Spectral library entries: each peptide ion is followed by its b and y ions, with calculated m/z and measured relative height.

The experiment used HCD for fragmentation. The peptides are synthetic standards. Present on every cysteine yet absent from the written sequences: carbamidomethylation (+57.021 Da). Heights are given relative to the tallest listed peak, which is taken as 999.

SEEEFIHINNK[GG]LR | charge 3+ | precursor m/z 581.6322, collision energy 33
(763.907,999) [y11^2] / (504.789,769) [y7^2] / (217.082,649) [b2] / (1008.570,649) [y7] / (758.427,629) [y5] / (871.511,589) [y6] / (699.386,380) [y10^2] / (634.865,350) [y9^2] / (561.331,210) [y8^2] / (644.384,130) [y4] /
(828.429,110) [y12^2] / (175.119,100) [y1] / (288.203,100) [y2] / (346.124,70) [b3] / (1121.654,70) [y8] / (530.341,40) [y3]

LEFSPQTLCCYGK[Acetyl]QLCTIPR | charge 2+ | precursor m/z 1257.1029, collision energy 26
(1018.989,999) [y16^2] / (272.172,440) [y2] / (1597.728,300) [y12] / (646.334,180) [y5] / (1114.604,180) [y9] / (1062.505,140) [y17^2] / (887.477,120) [y7] / (916.477,110) [b8] / (1437.698,100) [y11] / (486.303,90) [y4] /
(1057.582,80) [y8] / (1277.667,80) [y10] / (385.256,50) [y3] / (477.234,50) [b4] / (702.346,40) [b6] / (759.418,40) [y6] / (1710.812,40) [y13] / (1811.860,40) [y14] / (243.134,30) [b2]

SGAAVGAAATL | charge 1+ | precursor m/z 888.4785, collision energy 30
(585.299,999) [b8] / (287.135,849) [b4] / (514.262,809) [b7] / (386.203,669) [b5] / (443.225,370) [b6] / (656.336,370) [b9] / (757.384,230) [b10] / (216.098,220) [b3] / (602.351,170) [y7] / (233.150,140) [y2]